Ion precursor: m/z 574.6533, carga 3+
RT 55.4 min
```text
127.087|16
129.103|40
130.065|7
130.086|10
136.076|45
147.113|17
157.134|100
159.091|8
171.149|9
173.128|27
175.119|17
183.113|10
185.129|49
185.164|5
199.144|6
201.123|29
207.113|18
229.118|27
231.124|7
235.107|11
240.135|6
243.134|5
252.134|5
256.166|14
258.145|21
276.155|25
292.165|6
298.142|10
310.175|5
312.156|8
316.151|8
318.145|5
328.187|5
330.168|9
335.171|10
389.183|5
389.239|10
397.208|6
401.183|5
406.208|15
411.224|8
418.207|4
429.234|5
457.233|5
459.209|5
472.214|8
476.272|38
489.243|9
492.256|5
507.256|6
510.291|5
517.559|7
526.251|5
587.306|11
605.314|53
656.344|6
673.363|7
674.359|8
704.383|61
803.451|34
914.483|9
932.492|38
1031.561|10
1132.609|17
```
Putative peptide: not identified
Precursor neutral mass: 1720.938 Da

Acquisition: Derived from Homo sapiens. Sample conditions: material: lens fiber cells; extract: urea-soluble fraction; lens region: inner nucleus. The sample was digested using trypsin. Data were collected with HCD fragmentation on Q Exactive.